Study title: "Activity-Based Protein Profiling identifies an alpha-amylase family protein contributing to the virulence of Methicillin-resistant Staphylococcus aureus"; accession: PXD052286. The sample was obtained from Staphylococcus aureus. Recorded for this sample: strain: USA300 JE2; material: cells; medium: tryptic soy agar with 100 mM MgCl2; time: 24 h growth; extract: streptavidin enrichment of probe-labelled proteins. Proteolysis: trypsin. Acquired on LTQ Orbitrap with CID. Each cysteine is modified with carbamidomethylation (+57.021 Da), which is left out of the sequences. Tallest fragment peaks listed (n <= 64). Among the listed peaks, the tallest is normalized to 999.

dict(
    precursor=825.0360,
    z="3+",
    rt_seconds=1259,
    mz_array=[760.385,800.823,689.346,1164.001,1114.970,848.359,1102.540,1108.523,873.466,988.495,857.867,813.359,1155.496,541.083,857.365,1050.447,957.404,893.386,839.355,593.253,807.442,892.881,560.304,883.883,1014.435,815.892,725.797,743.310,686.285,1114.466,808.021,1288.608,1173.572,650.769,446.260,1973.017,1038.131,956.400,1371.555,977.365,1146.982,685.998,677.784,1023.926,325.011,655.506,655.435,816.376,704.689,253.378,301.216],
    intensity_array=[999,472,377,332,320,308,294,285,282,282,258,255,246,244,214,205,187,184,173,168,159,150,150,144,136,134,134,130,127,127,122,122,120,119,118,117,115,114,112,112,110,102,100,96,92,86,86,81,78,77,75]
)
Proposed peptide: LEDTHSEGSTQDANDLAENAEVK
Estimated probability: 0.99
Modified residues: none
Share of listed intensity explained: 68%
Cleavages seen: 12 of 22
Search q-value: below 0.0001
Measured neutral mass: 2472.086 Da
Stretches of unproven order: L1-S9, T10-Q11, A20-E21
Marked peaks: 446.260: y4 | 560.304: y5 | 689.346: y6 | 760.385: y7 | 873.466: y8 | 988.495: y9 | 1102.540: y10 | 1173.572: y11 | 1288.608: y12 | 956.400: b9 | 593.253: b11++ | 650.769: b12++ | 1371.555: b13 | 686.285: b13++ | 743.310: b14++ | 800.823: b15++ | 857.365: b16++ | 892.881: b17++ | 957.404: b18++ | 1014.435: b19++ | 1114.466: b21++ | 1164.001: b22++ | 848.359: b16-H2O++ | 883.883: b17-H2O++ | 1155.496: b22-NH3++ | 857.867: b16++ isotope | 893.386: b17++ isotope | 1114.970: b21++ isotope